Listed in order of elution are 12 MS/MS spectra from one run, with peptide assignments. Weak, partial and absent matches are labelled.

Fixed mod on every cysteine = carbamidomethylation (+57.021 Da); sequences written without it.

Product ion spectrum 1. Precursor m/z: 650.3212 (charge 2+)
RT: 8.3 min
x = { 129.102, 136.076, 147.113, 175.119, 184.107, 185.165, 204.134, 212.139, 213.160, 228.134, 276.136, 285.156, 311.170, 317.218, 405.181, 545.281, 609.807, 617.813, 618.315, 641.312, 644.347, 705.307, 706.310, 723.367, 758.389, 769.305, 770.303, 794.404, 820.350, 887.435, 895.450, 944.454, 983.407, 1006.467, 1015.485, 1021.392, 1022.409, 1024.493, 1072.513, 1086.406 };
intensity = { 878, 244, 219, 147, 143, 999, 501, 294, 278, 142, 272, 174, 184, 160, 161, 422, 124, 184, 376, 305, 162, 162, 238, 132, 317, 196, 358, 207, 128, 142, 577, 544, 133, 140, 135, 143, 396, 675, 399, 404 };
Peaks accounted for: y1 +K at 147.113, y2 +G at 204.134, y3 +L at 317.218, y6 +ENY at 723.367, y7 +A at 794.404, y8 +T at 895.450, y9 +E at 1024.493, b2 +M(+15.99)K at 276.136, b3 +E at 405.181, b6 +TAE at 706.310, b7 +N at 820.350, b8 +Y at 983.407, y1-H2O at 129.102, b2-CH4SO at 212.139, prec-CH4SO^2+ at 618.315, prec-H2O^2+ at 641.312, immonium Y at 136.076
Likeliest peptide: M(+15.99)KETAENYLGK
Confidence: 90%
Calculated monoisotopic mass: 1298.6177 Da
Neutral mass: 1298.628 Da

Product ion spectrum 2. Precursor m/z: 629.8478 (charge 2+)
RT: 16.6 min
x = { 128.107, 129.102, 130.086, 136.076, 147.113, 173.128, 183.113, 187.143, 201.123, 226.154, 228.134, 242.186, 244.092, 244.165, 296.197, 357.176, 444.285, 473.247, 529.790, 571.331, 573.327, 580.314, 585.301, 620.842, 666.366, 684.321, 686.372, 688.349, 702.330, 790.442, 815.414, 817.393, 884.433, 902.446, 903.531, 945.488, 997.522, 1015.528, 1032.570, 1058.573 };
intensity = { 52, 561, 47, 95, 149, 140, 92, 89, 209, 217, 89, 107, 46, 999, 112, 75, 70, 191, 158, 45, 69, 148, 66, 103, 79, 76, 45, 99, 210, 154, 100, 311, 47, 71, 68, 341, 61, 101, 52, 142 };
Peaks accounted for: y1 +K at 147.113, y2 +P at 244.165, y4 +SL at 444.285, y5 +E at 573.327, y6 +D at 688.349, y7 +E at 817.393, y8 +K at 945.488, y8^2+ at 473.247, y9 +I at 1058.573, y9^2+ at 529.790, b2 +IS at 201.123, b6 at 686.372, b7 +E at 815.414, b8 +S at 902.446, b9 +L at 1015.528, y1-H2O at 129.102, y1-NH3 at 130.086, y2-H2O at 226.154, b2-H2O at 183.113, b3-H2O at 296.197, b8-H2O at 884.433, b9-H2O at 997.522, a2 at 173.128, prec-H2O^2+ at 620.842, internal IK at 242.186
Likeliest peptide: ISIKEDESLPK
Confidence: 99%
Calculated monoisotopic mass: 1257.6816 Da
Neutral mass: 1257.681 Da

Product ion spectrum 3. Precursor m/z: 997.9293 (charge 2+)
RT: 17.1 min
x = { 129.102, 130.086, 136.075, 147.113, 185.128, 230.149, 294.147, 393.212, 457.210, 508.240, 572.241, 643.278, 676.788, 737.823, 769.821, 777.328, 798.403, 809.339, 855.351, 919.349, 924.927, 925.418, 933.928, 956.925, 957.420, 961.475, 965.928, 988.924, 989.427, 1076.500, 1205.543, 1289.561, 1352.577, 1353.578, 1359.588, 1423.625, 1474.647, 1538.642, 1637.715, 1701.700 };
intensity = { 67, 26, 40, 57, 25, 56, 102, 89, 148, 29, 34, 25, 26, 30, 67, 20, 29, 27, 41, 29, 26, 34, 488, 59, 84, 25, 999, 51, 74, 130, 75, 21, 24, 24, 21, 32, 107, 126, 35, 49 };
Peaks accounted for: y1 +K at 147.113, y2 +M(+15.99) at 294.147, y3 +Y at 457.210, y4 +D at 572.241, y5 +A at 643.278, y7 +EM(+15.99) at 919.349, b2 +LA at 185.128, b7 at 798.403, b8 +Y at 961.475, b9 +D at 1076.500, b10 +E at 1205.543, b11 +M(+15.99) at 1352.577, b11^2+ at 676.788, b12 +A at 1423.625, b13 +D at 1538.642, b13^2+ at 769.821, b14 +Y at 1701.700, y1-H2O at 129.102, y1-NH3 at 130.086, y2-CH4SO at 230.149, y3-CH4SO at 393.212, y4-CH4SO at 508.240, y7-CH4SO at 855.351, b13-CH4SO at 1474.647, b14-CH4SO at 1637.715, prec-CH4SO^2+ at 965.928, prec-H2O^2+ at 988.924, prec-NH3^2+ at 989.427, immonium Y at 136.075, b11 isotope at 1353.578
Likeliest peptide: LAEQAERYDEM(+15.99)ADYM(+15.99)K
Confidence: 99%
Calculated monoisotopic mass: 1993.8397 Da
Neutral mass: 1993.844 Da

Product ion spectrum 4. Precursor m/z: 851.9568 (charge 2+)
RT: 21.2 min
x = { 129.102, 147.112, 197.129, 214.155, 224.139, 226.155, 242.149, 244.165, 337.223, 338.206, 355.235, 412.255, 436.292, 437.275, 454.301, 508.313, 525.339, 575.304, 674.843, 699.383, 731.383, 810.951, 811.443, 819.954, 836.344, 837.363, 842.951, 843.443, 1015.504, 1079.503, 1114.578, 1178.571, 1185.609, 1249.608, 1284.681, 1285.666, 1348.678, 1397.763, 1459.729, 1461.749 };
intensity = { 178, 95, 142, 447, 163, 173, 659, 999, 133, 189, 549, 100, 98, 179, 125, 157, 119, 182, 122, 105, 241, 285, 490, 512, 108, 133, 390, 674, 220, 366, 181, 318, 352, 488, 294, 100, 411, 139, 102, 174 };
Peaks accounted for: y1 +K at 147.112, y2 +P at 244.165, y5 +TTE at 575.304, y7 +M(+15.99)D at 837.363, y9 +NK at 1079.503, y10 +V at 1178.571, y11 +A at 1249.608, y12 +V at 1348.678, y12^2+ at 674.843, y13 +I at 1461.749, y13^2+ at 731.383, b2 +QL at 242.149, b3 +I at 355.235, b4 +V at 454.301, b5 +A at 525.339, y1-H2O at 129.102, y2-H2O at 226.155, y9-CH4SO at 1015.504, y10-CH4SO at 1114.578, y11-CH4SO at 1185.609, y12-CH4SO at 1284.681, y13-CH4SO at 1397.763, y13-CH4SO^2+ at 699.383, b2-H2O at 224.139, b3-H2O at 337.223, b3-NH3 at 338.206, b4-H2O at 436.292, b4-NH3 at 437.275, b5-NH3 at 508.313, a2 at 214.155, prec-CH4SO^2+ at 819.954, prec-H2O^2+ at 842.951, prec-NH3^2+ at 843.443
Likeliest peptide: QLIVAVNKM(+15.99)DTTEPK
Confidence: 99%
Calculated monoisotopic mass: 1701.8971 Da
Neutral mass: 1701.899 Da

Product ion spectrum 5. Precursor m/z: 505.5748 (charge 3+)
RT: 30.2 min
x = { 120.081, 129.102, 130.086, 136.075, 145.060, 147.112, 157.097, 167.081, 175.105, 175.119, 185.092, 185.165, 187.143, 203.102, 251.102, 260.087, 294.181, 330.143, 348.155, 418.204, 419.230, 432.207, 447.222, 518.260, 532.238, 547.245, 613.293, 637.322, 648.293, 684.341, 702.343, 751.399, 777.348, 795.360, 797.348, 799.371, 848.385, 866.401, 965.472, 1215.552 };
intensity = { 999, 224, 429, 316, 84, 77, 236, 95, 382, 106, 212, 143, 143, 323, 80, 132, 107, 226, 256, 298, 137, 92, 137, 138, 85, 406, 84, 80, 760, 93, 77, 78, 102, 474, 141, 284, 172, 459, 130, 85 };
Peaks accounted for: y1 +R at 175.119, y3 +NE at 418.204, y4 +E at 547.245, y5 +T at 648.293, y6 +F at 795.360, y7 +A at 866.401, y8 +V at 965.472, y10 +SY at 1215.552, b2 +TT at 203.102, y6-H2O at 777.348, y7-H2O at 848.385, b2-H2O at 185.092, b5-H2O at 532.238, b7-H2O at 702.343, a2 at 175.105, internal SY at 251.102, internal PSY-H2O at 330.143, internal PSY at 348.155, internal VAFT at 419.230, internal PSYV at 447.222, internal PSYVA at 518.260, immonium F at 120.081, immonium Y at 136.075
Likeliest peptide: TTPSYVAFTENER
Confidence: 99%
Calculated monoisotopic mass: 1513.7049 Da
Neutral mass: 1513.703 Da

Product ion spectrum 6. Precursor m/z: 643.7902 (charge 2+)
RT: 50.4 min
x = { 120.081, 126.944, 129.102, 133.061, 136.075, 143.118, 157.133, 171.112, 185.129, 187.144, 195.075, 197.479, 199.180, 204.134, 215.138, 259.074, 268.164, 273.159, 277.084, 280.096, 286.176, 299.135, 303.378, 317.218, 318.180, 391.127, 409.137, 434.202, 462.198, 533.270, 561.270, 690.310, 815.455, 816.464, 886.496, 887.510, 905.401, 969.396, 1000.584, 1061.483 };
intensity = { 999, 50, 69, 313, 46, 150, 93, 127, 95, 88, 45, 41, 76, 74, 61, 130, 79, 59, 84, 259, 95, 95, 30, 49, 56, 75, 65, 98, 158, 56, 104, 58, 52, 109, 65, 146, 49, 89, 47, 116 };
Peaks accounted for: y1 +N at 133.061, y2 +M(+15.99) at 280.096, y3 +E at 409.137, y8 at 969.396, b2 +GL at 171.112, b3 +F at 318.180, y3-H2O at 391.127, y8-CH4SO at 905.401, a2 at 143.118, internal EM(+15.99)-H2O at 259.074, internal EM(+15.99) at 277.084, internal PSN at 299.135, internal PSNY at 462.198, internal PSNYV at 561.270, internal PSNYVE at 690.310, immonium F at 120.081, immonium Y at 136.075
Likeliest peptide: GLFPSNYVEM(+15.99)N
Confidence: 80%
Other contenders: none of these, probability 20%
Neutral mass: 1285.566 Da
Apparently also in the isolation window: ALTLAGNDVLIGK [z=2] - b2 at 185.129, y2 at 204.134, b3 at 286.176, y3 at 317.218, y8 at 815.455, y9 at 886.496

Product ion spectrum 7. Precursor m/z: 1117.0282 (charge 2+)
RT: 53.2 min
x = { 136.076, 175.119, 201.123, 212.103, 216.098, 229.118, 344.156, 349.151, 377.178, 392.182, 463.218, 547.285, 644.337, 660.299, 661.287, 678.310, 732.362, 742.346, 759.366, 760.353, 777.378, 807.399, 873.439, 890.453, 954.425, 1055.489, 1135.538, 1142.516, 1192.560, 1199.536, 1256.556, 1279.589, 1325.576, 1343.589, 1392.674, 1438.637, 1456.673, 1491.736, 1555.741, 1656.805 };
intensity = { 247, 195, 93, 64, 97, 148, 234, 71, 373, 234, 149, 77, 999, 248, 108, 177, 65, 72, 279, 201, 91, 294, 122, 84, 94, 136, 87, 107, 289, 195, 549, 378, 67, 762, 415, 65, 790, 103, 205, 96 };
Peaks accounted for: y1 +R at 175.119, y3 +SD at 377.178, y5 +GI at 547.285, y6 +P at 644.337, y7 +Y at 807.399, y9 +TM(+15.99) at 1055.489, y10 +S at 1142.516, y11 +G at 1199.536, y12 +G at 1256.556, y13 +S at 1343.589, y14 +L at 1456.673, y15 +V at 1555.741, b2 +DL at 229.118, b3 +Y at 392.182, b4 +A at 463.218, b6 +NT at 678.310, b7 +V at 777.378, b8 +L at 890.453, y11-CH4SO at 1135.538, y12-CH4SO at 1192.560, y13-CH4SO at 1279.589, y13-H2O at 1325.576, y14-CH4SO at 1392.674, y15-CH4SO at 1491.736, b6-H2O at 660.299, b6-NH3 at 661.287, b7-H2O at 759.366, b7-NH3 at 760.353, b8-NH3 at 873.439, a2 at 201.123, internal NT at 216.098, internal YAN at 349.151, immonium Y at 136.076
Likeliest peptide: DLYANTVLSGGSTM(+15.99)YPGISDR
Confidence: 99%
Calculated monoisotopic mass: 2232.0369 Da
Neutral mass: 2232.042 Da

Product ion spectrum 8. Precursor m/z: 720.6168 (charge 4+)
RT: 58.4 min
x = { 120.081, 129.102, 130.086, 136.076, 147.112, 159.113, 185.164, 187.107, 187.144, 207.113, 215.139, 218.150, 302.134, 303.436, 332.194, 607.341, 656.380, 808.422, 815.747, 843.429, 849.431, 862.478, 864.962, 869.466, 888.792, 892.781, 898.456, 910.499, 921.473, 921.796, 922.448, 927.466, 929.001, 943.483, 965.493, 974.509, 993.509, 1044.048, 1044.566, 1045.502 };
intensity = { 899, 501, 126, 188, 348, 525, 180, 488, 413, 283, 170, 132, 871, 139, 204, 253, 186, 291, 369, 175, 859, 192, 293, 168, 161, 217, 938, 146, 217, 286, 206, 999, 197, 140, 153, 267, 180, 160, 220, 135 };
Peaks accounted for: y1 +K at 147.112, y2 +A at 218.150, y3 +N at 332.194, y15^2+ at 808.422, y16^2+ +L at 864.962, y17^2+ +K at 929.001, y19^2+ +TE at 1044.048, y22^3+ +NDE at 815.747, y23^3+ +T at 849.431, y24^3+ +F at 898.456, y25^3+ +S at 927.466, b2 +VS at 187.107, y1-H2O at 129.102, y1-NH3 at 130.086, a2 at 159.113, internal LT-CO at 187.144, internal LT at 215.139, immonium F at 120.081
Likeliest peptide: VSFTNDETEKLTDRIQNAGTEVVNAK
Confidence: 90%
Calculated monoisotopic mass: 2878.4308 Da
Neutral mass: 2878.438 Da

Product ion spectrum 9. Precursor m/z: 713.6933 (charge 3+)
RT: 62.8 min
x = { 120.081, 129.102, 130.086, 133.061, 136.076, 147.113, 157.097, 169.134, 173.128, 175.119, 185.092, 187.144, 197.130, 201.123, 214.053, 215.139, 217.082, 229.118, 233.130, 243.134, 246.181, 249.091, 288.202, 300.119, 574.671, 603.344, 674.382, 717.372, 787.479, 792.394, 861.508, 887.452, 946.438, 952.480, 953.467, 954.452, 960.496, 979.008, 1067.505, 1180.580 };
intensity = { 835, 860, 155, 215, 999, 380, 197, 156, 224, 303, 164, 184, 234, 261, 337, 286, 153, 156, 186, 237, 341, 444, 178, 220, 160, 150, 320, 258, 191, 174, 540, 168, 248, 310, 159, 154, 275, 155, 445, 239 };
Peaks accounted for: y1 +K at 147.113, y2 +V at 246.181, y9 at 952.480, y10 +D at 1067.505, y11 +L at 1180.580, b2 +TM(+15.99) at 249.091, b6 at 717.372, y1-H2O at 129.102, y1-NH3 at 130.086, b2-CH4SO at 185.092, immonium F at 120.081
Likeliest peptide: TM(+15.99)LELLNQLDGFDSKGDVK
Confidence: 90%
Calculated monoisotopic mass: 2138.0565 Da
Neutral mass: 2138.058 Da

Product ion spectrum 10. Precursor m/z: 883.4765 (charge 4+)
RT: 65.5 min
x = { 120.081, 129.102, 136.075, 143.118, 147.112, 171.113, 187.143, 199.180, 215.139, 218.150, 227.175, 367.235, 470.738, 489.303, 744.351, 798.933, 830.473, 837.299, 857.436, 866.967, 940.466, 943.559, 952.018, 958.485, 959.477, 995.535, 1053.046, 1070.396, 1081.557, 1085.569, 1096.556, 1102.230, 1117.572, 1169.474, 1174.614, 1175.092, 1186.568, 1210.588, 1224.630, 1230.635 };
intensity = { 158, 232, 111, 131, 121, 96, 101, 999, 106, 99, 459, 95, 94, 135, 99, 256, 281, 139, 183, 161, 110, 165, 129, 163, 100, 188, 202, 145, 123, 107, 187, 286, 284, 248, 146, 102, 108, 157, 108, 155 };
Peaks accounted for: y1 +K at 147.112, y2 +A at 218.150, y5 +GTI at 489.303, y8 +NNL at 830.473, y9 +I at 943.559, y16^2+ at 866.967, y18^2+ +GI at 952.018, y19^2+ +S at 995.535, y20^2+ +D at 1053.046, y21^2+ +E at 1117.572, y23^2+ +TI at 1224.630, y31^3+ at 1102.230, b2 +II at 227.175, y1-H2O at 129.102, y21-CH4SO^2+ at 1085.569, a2 at 199.180, internal GI-CO at 143.118, internal GI at 171.113, internal TL-CO at 187.143, internal TL at 215.139
Likeliest peptide: IIPDKTNSTLTIEDSGIGM(+15.99)TKNELINNLGTIAK
Confidence: 90%
Calculated monoisotopic mass: 3529.8549 Da
Neutral mass: 3529.877 Da

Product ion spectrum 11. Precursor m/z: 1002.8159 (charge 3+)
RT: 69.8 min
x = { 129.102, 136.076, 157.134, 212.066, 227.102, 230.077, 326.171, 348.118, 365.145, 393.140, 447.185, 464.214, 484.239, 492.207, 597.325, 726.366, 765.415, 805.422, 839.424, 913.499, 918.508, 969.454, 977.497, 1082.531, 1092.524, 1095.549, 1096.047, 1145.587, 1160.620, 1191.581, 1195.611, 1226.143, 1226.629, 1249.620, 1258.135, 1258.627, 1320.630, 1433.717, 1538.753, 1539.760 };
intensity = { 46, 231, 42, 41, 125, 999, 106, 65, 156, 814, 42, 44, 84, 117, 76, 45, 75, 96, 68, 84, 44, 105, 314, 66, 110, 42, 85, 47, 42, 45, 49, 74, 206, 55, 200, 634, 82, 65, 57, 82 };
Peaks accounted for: y6 at 765.415, y8 +PD at 977.497, y9 +D at 1092.524, y10 +V at 1191.581, y11 +E at 1320.630, y12 +I at 1433.717, y19^2+ at 1095.549, y22^2+ +PEV at 1258.135, b2 +DN at 230.077, b3 +Y at 393.140, b4 +V at 492.207, y1-H2O at 129.102, y8-CH4SO at 913.499, y22-NH3^2+ at 1249.620, b2-H2O at 212.066, a3 at 365.145, a4 at 464.214, internal PE at 227.102, internal VPE at 326.171, internal PEVSA at 484.239, internal PEVSAI at 597.325, immonium Y at 136.076, y19^2+ isotope at 1096.047
Likeliest peptide: DNYVPEVSAIEQDIIEVDPDTKEM(+15.99)LK
Confidence: 90%
Calculated monoisotopic mass: 3005.4427 Da
Neutral mass: 3005.426 Da

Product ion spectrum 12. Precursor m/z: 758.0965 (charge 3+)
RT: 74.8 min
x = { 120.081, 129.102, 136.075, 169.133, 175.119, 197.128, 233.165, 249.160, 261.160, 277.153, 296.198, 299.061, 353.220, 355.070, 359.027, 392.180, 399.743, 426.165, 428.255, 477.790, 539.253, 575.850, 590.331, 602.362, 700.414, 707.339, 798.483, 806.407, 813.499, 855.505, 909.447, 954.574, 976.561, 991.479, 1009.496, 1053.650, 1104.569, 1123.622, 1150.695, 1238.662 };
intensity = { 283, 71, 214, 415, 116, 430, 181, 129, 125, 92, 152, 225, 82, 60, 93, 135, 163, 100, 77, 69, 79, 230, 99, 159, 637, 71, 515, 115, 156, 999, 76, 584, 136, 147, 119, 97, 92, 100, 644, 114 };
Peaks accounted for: y1 +R at 175.119, y5 at 602.362, y7 +PV at 798.483, y7^2+ at 399.743, y8 +G at 855.505, y8^2+ at 428.255, y9 +V at 954.574, y9^2+ at 477.790, y10 +V at 1053.650, y11 +P at 1150.695, y11^2+ at 575.850, b2 +FL at 261.160, b10 at 1009.496, b6-H2O at 707.339, b7-H2O at 806.407, b10-H2O at 991.479, b11-H2O at 1104.569, a2 at 233.165, internal PV-CO at 169.133, internal PV at 197.128, internal PVV at 296.198, internal PVVG at 353.220, immonium F at 120.081, immonium Y at 136.075
Likeliest peptide: FLYEATVGAGLPVVGPVQSLVR
Confidence: 90%
Calculated monoisotopic mass: 2271.2627 Da
Neutral mass: 2271.268 Da
Apparently also in the isolation window: IYDFYLPPAFLR [z=2] - b2 at 277.153, b3 at 392.180, b4 at 539.253, y6 at 700.414, y7 at 813.499, y8 at 976.561, y9 at 1123.622, y10 at 1238.662

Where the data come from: Digest: trypsin. MS/MS fragmentation: HCD.